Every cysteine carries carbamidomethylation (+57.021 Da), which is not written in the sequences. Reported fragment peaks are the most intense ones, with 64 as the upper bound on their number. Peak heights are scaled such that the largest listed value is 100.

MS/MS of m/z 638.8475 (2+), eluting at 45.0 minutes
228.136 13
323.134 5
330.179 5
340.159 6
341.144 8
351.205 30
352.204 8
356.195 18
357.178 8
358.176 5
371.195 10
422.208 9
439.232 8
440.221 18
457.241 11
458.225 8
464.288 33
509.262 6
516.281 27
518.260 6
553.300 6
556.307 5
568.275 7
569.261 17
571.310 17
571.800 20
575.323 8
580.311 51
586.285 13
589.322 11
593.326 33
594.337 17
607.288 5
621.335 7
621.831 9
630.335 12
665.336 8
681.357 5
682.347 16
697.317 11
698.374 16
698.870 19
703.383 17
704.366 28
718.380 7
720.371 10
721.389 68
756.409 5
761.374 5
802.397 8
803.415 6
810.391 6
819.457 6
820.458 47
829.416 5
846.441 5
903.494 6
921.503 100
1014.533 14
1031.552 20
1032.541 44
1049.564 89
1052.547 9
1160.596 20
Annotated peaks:
mz,ion
228.136,b(2)
351.205,y(3)
356.195,b(3)
357.178,internal-VQE
358.176,internal-QQT
371.195,internal-QEL
439.232,b(4)-H2O
440.221,b(4)-NH3
457.241,b(4)
458.225,internal-TVQE
464.288,y(4)
516.281,y(9)-H2O(2+)
518.260,internal-QELF
556.307,b(5)
575.323,y(5)-H2O
580.311,y(10)-H2O(2+)
589.322,y(10)(2+)
593.326,y(5)
630.335,p-NH3(2+)
703.383,y(6)-H2O
704.366,y(6)-NH3
721.389,y(6)
820.458,y(7)
903.494,y(8)-H2O
921.503,y(8)
1031.552,y(9)-H2O
1032.541,y(9)-NH3
1049.564,y(9)
1160.596,y(10)-NH3
Leading candidate: VQQTVQELFGK - 99%
Chemical formula: C57H93N15O18 | Cleavages seen: 8 of 10 | Observed mass: 1275.680 Da

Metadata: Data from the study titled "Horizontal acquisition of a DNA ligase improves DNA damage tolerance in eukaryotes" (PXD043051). In terms of species, the sample is from Adineta vaga. Sample conditions: material: whole animal soluble protein extract. Proteins were cut into peptides with trypsin. Instrument for these spectra: timsTOF Pro.